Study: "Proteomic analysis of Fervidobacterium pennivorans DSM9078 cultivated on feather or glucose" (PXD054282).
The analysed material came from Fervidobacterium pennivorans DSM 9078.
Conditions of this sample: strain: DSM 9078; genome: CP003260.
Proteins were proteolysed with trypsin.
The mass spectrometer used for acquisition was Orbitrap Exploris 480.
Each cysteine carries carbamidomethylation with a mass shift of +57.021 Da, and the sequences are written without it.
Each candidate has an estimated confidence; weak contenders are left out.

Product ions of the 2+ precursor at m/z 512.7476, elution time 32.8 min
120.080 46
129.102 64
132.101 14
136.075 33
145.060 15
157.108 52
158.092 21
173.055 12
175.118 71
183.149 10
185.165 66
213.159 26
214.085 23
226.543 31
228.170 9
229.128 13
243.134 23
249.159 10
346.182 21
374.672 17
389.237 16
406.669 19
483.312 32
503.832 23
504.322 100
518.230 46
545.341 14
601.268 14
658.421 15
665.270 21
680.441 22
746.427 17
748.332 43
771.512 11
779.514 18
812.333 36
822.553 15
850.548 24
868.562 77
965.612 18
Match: LVFM[+15.9949]GDGRN
P(correct): 99%
Lower-ranked matches: nothing close
Molecular formula: C43H69N13O14S | Monoisotopic mass: 1023.4808 Da | Bonds covered: 4 of 8 | Protein match: Ornithine carbamoyltransferase (argF, H9UC34) | Residues: 158-166 | Observed mass: 1023.481 Da | Order not fixed by the main ion series: L1-V2, G5-D6, G7-N9
Identified fragments: imm. F = 120.080; a2 = 185.165; b2 = 213.159; y3 = 346.182; y7-64^2+ = 374.672; y7^2+ = 406.669; y5 = 518.230; y6-64 = 601.268; y6 = 665.270; y7-64 = 748.332; y7 = 812.333